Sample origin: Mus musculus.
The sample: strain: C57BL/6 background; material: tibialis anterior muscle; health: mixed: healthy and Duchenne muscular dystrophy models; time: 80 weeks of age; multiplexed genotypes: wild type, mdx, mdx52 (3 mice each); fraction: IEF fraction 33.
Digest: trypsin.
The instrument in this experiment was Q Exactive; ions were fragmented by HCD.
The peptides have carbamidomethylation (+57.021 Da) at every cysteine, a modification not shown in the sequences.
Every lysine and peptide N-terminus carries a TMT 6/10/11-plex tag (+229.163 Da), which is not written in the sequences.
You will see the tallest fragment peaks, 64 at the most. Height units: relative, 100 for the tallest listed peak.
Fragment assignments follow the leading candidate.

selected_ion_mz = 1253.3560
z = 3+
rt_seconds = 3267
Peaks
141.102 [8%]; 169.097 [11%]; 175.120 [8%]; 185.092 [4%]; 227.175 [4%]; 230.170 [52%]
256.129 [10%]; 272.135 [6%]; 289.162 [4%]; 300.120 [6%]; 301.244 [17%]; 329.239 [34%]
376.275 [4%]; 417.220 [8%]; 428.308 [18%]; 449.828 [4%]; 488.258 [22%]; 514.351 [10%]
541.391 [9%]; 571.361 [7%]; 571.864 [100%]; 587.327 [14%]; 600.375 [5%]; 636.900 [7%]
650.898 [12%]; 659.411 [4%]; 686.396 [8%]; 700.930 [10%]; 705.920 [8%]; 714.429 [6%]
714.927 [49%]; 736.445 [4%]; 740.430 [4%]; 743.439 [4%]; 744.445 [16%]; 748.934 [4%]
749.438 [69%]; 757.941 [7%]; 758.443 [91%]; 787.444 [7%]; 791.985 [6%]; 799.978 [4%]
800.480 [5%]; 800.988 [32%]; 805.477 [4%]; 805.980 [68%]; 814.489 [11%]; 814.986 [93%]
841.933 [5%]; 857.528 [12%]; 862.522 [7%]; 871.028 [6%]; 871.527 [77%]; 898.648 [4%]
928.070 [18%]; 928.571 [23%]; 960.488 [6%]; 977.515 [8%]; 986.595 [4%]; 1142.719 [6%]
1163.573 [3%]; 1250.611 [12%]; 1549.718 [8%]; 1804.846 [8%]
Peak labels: int PA-CO (141.102), int PA (169.097), y1+ (175.120), int SP (185.092), int LI (227.175), tag ion (230.170), int PAS (256.129), y2-NH3+ (272.135), y2+ (289.162), int PSD (300.120), a1+ (301.244), b1+ (329.239), y3+ (417.220), b2+ (428.308), b4++ (449.828), y4+ (488.258), b5++ (514.351), b3+ (541.391), b6++ (571.864), y5+ (587.327), b7++ (600.375), b8++ (650.898), y6+ (686.396), b9-H2O++ (705.920), b9++ (714.927), b10-H2O++ (749.438), b10++ (758.443), y7+ (787.444), b11-H2O++ (805.980), b11++ (814.986), b12-H2O++ (862.522), b12++ (871.527), b4+ (898.648), b13++ (928.070), b13++ iso1 (928.571), y8-NH3+ (960.488), y8+ (977.515), b6+ (1142.719), y10+ (1163.573), y11+ (1250.611), y14+ (1549.718), y17+ (1804.846)
Proposed sequence: VVIKEDGTQSLIIVPASPSDSGEW(+3.99)TVVAQNR - fairly confident
PTMs: oxidation to kynurenine on W24
Elemental formula: C159[13C]8H275N41[15N]2O54
Observed mass: 3757.046 Da
Order not shown by the fragments: P15-S17, P18-D20, G22-E23